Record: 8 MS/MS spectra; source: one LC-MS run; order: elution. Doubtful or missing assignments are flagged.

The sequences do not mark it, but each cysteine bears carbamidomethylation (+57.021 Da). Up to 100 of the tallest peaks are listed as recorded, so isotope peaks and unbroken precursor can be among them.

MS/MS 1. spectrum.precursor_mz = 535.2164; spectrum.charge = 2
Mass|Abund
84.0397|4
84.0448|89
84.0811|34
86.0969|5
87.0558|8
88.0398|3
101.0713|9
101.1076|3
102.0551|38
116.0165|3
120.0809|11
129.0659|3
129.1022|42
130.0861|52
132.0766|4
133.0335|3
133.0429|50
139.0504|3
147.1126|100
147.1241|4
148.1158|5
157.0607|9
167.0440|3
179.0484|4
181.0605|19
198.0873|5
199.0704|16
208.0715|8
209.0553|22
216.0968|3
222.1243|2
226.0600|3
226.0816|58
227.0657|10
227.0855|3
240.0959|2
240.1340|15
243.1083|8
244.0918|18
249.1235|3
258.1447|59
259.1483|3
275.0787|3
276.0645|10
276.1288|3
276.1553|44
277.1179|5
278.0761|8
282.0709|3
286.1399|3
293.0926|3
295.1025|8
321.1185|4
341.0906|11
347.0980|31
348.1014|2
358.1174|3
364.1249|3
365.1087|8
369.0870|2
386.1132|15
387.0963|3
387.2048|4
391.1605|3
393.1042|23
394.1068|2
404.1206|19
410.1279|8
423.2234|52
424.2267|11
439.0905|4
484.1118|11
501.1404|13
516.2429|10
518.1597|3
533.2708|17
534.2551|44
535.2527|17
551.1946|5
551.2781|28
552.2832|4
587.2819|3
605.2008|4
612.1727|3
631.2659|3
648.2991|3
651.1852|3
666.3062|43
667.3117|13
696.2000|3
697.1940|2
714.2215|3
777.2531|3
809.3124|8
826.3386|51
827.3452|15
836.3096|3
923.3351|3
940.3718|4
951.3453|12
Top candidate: Q(deam)NCDQFEK - 90%; or QN(deam)CDQFEK - 10%
Localization is not certain.
Modified residues: deamidation on Q1
Species: Bos taurus
Fragment ions (first sequence): 147.1126 (y(1)+); 276.1553 (y(2)+); 423.2234 (y(3)+); 551.2781 (y(4)+); 666.3062 (y(5)+); 826.3386 (y(6)+); 940.3718 (y(7)+); 244.0918 (b(2)+); 404.1206 (b(3)+); 129.1022 (y(1)-H2O+); 130.0861 (y(1)-NH3+); 258.1447 (y(2)-H2O+); 533.2708 (y(4)-H2O+); 648.2991 (y(5)-H2O+); 809.3124 (y(6)-NH3+); 226.0816 (b(2)-H2O+); 227.0657 (b(2)-NH3+); 386.1132 (b(3)-H2O+); 387.0963 (b(3)-NH3+); 501.1404 (b(4)-H2O+); 777.2531 (b(6)-NH3+); 102.0551 (a(1)+); 216.0968 (a(2)+); 249.1235 (internal FE-CO); 275.0787 (internal NC); 276.0645 (internal CD); 277.1179 (internal FE); 391.1605 (internal DQF); 551.1946 (internal CDQF); 84.0448 (immonium E-H2O); 84.0811 (immonium K-NH3); 87.0558 (immonium N); 88.0398 (immonium D); 101.0713 (immonium Q); 101.1076 (immonium K); 120.0809 (immonium F); 133.0429 (immonium C(cam)); 148.1158 (y(1)+ isotope); 227.0855 (b(2)-H2O+ isotope); 259.1483 (y(2)-H2O+ isotope); 424.2267 (y(3)+ isotope); 552.2832 (y(4)+ isotope); 667.3117 (y(5)+ isotope); 827.3452 (y(6)+ isotope)

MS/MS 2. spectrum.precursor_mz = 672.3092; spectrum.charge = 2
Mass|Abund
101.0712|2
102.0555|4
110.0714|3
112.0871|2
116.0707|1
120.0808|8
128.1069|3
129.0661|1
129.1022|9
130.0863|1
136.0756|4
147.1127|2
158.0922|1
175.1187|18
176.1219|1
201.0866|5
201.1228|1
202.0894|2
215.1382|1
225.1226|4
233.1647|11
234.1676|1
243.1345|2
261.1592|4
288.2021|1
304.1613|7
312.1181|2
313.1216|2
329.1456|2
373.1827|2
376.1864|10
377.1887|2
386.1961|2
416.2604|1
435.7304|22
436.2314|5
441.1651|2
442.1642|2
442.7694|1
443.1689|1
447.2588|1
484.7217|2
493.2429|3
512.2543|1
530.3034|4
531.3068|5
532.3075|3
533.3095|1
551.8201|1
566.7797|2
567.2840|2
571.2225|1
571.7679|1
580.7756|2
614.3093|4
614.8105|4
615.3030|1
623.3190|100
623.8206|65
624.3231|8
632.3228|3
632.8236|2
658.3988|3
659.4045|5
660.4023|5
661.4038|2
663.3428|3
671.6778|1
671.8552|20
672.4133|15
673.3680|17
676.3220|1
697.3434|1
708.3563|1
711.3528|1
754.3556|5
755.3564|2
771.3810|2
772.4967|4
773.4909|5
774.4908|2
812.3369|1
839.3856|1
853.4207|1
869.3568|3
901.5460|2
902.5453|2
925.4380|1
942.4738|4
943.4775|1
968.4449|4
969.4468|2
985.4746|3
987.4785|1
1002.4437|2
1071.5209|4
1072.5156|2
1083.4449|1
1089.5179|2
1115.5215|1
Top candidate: LFDVGGQRS(ph)ER - 98%
Modified residues: phosphorylation on S9
Species: Mus musculus
Fragment ions: 175.1187 (y(1)+); 304.1613 (y(2)+); 812.3369 (y(6)+); 869.3568 (y(7)+); 968.4449 (y(8)+); 484.7217 (y(8)++); 1083.4449 (y(9)+); 261.1592 (b(2)+); 376.1864 (b(3)+); 158.0922 (y(1)-NH3+); 373.1827 (y(3)-H3PO4+); 771.3810 (y(7)-H3PO4+); 386.1961 (y(7)-H3PO4++); 435.7304 (y(8)-H3PO4++); 985.4746 (y(9)-H3PO4+); 493.2429 (y(9)-H3PO4++); 566.7797 (y(10)-H3PO4++); 942.4738 (b(9)-H3PO4+); 1071.5209 (b(10)-H3PO4+); 233.1647 (a(2)+); 623.3190 (prec-H3PO4++); 329.1456 (internal DVGG); 101.0712 (immonium Q); 102.0555 (immonium E); 112.0871 (immonium R-NH3); 120.0808 (immonium F); 176.1219 (y(1)+ isotope); 234.1676 (a(2)+ isotope); 377.1887 (b(3)+ isotope); 436.2314 (y(8)-H3PO4++ isotope); 567.2840 (y(10)-H3PO4++ isotope); 623.8206 (prec-H3PO4++ isotope); 624.3231 (prec-H3PO4++ 2nd isotope); 943.4775 (b(9)-H3PO4+ isotope); 969.4468 (y(8)+ isotope); 1072.5156 (b(10)-H3PO4+ isotope)

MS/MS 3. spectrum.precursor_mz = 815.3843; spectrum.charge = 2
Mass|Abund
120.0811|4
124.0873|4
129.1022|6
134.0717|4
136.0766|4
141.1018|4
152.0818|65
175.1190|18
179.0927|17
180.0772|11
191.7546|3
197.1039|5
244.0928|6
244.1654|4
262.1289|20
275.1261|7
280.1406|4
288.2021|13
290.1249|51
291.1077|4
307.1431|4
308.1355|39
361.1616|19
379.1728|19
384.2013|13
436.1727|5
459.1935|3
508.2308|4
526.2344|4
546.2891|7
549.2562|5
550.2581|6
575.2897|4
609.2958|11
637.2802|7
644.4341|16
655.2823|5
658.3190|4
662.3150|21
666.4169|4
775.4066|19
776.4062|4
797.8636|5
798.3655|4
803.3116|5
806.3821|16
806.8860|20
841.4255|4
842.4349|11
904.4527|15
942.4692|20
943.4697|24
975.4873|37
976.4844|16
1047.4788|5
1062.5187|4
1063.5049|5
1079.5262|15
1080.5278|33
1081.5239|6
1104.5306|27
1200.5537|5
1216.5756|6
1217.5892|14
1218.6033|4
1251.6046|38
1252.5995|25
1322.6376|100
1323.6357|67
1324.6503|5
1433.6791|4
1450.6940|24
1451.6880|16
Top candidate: (ac)-HQAFEAELSANQSR - 90%
Modified residues: acetylation on the N-terminus
Species: Mus musculus
Fragment ions: 175.1190 (y(1)+); 575.2897 (y(5)+); 775.4066 (y(7)+); 904.4527 (y(8)+); 975.4873 (y(9)+); 1104.5306 (y(10)+); 1251.6046 (y(11)+); 1322.6376 (y(12)+); 1450.6940 (y(13)+); 180.0772 (b(1)+); 308.1355 (b(2)+); 379.1728 (b(3)+); 655.2823 (b(5)+); 1433.6791 (y(13)-NH3+); 290.1249 (b(2)-H2O+); 291.1077 (b(2)-NH3+); 361.1616 (b(3)-H2O+); 508.2308 (b(4)-H2O+); 152.0818 (a(1)+); 280.1406 (a(2)+); 806.3821 (prec-H2O++); 120.0811 (immonium F); 776.4062 (y(7)+ isotope); 806.8860 (prec-H2O++ isotope); 976.4844 (y(9)+ isotope); 1252.5995 (y(11)+ isotope); 1323.6357 (y(12)+ isotope); 1324.6503 (y(12)+ 2nd isotope); 1451.6880 (y(13)+ isotope)

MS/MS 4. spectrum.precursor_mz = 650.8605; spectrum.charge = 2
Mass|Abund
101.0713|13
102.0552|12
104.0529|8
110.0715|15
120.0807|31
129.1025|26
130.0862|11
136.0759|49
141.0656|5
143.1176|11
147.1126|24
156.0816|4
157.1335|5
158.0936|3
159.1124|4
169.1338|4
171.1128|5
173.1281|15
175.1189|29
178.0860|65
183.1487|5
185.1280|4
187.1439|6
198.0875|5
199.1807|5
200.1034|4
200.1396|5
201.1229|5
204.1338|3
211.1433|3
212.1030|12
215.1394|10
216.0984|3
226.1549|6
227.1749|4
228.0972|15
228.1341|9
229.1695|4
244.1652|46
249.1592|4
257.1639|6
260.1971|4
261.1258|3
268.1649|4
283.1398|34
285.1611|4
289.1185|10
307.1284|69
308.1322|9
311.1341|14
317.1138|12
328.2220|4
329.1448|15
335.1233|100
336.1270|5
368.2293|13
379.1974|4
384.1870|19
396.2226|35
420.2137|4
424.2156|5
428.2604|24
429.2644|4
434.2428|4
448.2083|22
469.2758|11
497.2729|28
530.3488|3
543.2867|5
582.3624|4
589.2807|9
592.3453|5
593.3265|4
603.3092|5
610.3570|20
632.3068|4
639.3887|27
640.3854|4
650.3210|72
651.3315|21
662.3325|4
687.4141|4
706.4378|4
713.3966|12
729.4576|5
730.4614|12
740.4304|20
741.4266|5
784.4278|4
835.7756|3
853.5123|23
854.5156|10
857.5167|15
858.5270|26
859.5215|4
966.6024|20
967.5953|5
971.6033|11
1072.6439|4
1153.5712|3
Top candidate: (ac)-YEILTPNAIPK - 85%
Modified residues: acetylation on the N-terminus
Fragment ions: 147.1126 (y(1)+); 244.1652 (y(2)+); 639.3887 (y(6)+); 740.4304 (y(7)+); 853.5123 (y(8)+); 966.6024 (y(9)+); 335.1233 (b(2)+); 448.2083 (b(3)+); 662.3325 (b(5)+); 129.1025 (y(1)-H2O+); 130.0862 (y(1)-NH3+); 226.1549 (y(2)-H2O+); 317.1138 (b(2)-H2O+); 543.2867 (b(4)-H2O+); 178.0860 (a(1)+); 307.1284 (a(2)+); 420.2137 (a(3)+); 157.1335 (internal AI-CO); 183.1487 (internal IP-CO); 185.1280 (internal AI); 187.1439 (internal LT-CO); 199.1807 (internal IL-CO); 211.1433 (internal IP); 212.1030 (internal PN); 215.1394 (internal LT); 227.1749 (internal IL); 283.1398 (internal PNA); 328.2220 (internal ILT); 384.1870 (internal TPNA); 396.2226 (internal PNAI); 102.0552 (immonium E); 136.0759 (immonium Y); 308.1322 (a(2)+ isotope); 336.1270 (b(2)+ isotope); 854.5156 (y(8)+ isotope)

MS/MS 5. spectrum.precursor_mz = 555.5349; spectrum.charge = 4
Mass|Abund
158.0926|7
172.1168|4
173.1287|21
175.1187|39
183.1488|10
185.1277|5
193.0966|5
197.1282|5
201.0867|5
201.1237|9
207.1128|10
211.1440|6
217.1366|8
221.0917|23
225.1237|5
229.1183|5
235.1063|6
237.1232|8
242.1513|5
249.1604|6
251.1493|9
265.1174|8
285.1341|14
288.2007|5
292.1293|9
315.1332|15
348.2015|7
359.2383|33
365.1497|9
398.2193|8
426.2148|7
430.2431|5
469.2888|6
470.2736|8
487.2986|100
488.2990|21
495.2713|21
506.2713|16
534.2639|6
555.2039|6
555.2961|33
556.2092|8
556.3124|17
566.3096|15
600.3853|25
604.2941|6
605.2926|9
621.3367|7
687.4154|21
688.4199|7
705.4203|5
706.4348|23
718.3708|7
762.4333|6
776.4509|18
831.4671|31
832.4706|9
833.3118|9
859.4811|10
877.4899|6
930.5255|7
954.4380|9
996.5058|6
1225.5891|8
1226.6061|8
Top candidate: (ac)-KHEALMSDLSAYGSSIQALR - 80%
Fragment ions: 175.1187 (y(1)+); 288.2007 (y(2)+); 359.2383 (y(3)+); 487.2986 (y(4)+); 600.3853 (y(5)+); 687.4154 (y(6)+); 831.4671 (y(8)+); 621.3367 (b(5)+); 954.4380 (b(8)+); 534.2639 (b(9)++); 1225.5891 (b(11)+); 158.0926 (y(1)-NH3+); 469.2888 (y(4)-H2O+); 470.2736 (y(4)-NH3+); 604.2941 (b(11)-H2O++); 173.1287 (internal LS-CO); 185.1277 (internal AL); 193.0966 (internal YG-CO); 201.0867 (internal EA); 201.1237 (internal LS); 207.1128 (internal AY-CO); 221.0917 (internal YG); 229.1183 (internal DL); 235.1063 (internal AY); 242.1513 (internal IQ); 292.1293 (internal AYG); 488.2990 (y(4)+ isotope); 688.4199 (y(6)+ isotope); 832.4706 (y(8)+ isotope)

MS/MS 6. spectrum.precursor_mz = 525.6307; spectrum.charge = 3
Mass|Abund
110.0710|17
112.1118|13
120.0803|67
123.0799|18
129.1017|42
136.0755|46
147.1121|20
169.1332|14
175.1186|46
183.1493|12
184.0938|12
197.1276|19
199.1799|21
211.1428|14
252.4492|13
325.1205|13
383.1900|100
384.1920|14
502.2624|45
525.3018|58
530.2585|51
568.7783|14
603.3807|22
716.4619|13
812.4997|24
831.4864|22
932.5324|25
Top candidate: (+26)-IGEGFLTDLSQLKK - 90%
Modified residues: an acetaldehyde adduct on the N-terminus
Species: Mus musculus
Fragment ions: 147.1121 (y(1)+); 603.3807 (y(5)+); 716.4619 (y(6)+); 831.4864 (y(7)+); 932.5324 (y(8)+); 197.1276 (b(2)+); 383.1900 (b(4)+); 530.2585 (b(5)+); 129.1017 (y(1)-H2O+); 112.1118 (a(1)+); 169.1332 (a(2)+); 502.2624 (a(5)+); 120.0803 (immonium F); 384.1920 (b(4)+ isotope)

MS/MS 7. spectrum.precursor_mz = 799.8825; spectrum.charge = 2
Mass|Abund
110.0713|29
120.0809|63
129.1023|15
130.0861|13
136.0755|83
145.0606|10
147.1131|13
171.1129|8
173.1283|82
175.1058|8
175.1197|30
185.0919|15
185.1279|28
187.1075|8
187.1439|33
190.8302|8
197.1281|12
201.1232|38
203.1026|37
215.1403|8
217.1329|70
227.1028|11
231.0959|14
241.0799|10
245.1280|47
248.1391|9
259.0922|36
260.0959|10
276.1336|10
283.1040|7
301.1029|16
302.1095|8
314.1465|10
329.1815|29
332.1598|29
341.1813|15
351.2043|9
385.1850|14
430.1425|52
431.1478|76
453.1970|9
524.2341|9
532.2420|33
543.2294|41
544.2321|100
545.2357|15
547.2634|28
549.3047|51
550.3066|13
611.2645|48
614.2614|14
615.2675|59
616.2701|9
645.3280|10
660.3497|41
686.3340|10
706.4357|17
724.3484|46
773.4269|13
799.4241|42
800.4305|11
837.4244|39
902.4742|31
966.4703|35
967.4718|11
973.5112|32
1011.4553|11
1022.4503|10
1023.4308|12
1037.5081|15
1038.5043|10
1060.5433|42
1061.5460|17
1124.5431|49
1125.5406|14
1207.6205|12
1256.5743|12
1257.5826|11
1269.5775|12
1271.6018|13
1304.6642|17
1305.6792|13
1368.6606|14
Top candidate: TEPFSAELLSAMM(ox)R - 55%; or TEPFSAELLSAM(ox)MR - 45%
Localization is not certain.
Species: Mus musculus
Fragment ions (first sequence): 175.1197 (y(1)+); 453.1970 (y(3)+); 524.2341 (y(4)+); 611.2645 (y(5)+); 724.3484 (y(6)+); 837.4244 (y(7)+); 966.4703 (y(8)+); 1037.5081 (y(9)+); 1124.5431 (y(10)+); 1271.6018 (y(11)+); 1368.6606 (y(12)+); 231.0959 (b(2)+); 547.2634 (y(5)-CH4SO+); 660.3497 (y(6)-CH4SO+); 773.4269 (y(7)-CH4SO+); 902.4742 (y(8)-CH4SO+); 973.5112 (y(9)-CH4SO+); 1060.5433 (y(10)-CH4SO+); 1304.6642 (y(12)-CH4SO+); 544.2321 (b(5)-H2O+); 615.2675 (b(6)-H2O+); 203.1026 (a(2)+); 314.1465 (internal PFS-H2O); 332.1598 (internal PFS); 532.2420 (internal PFSAE); 120.0809 (immonium F); 545.2357 (b(5)-H2O+ isotope); 616.2701 (b(6)-H2O+ isotope); 967.4718 (y(8)+ isotope); 1038.5043 (y(9)+ isotope); 1061.5460 (y(10)-CH4SO+ isotope); 1125.5406 (y(10)+ isotope)

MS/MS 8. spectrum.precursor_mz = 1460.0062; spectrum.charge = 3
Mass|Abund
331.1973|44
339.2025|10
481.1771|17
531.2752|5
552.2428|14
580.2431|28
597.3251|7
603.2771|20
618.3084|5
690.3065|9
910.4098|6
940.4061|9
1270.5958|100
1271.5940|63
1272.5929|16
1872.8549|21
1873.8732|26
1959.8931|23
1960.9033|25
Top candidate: FAM(ox)DVPVSELAETDENSDPQIISPYENVPSSSFFSAEPSK via the M+1 peak - 55%
Fragment ions: 331.1973 (y(3)+); 531.2752 (y(5)+); 618.3084 (y(6)+); 1270.5958 (y(12)+); 1872.8549 (y(17)+); 1959.8931 (y(18)+); 481.1771 (b(4)+); 580.2431 (b(5)+); 339.2025 (internal PQI); 597.3251 (internal PVSELA); 603.2771 (internal PYENV); 1271.5940 (y(12)+ isotope); 1272.5929 (y(12)+ 2nd isotope); 1873.8732 (y(17)+ isotope); 1960.9033 (y(18)+ isotope)

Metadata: organism=Mus musculus. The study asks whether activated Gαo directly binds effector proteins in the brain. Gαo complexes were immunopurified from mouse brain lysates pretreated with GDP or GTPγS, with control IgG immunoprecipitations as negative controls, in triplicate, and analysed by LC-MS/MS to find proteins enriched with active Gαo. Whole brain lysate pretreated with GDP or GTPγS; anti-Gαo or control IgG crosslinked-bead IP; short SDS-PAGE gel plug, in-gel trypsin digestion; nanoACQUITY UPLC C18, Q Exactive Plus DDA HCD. Recorded for this sample: material: whole brain lysate immunoprecipitate; treatment: anti-Gαo IP, GDP; dose: 100 µM nucleotide; extract: gel plug in-gel tryptic digest. Proteins were digested with trypsin. Instrument used: Q Exactive Plus.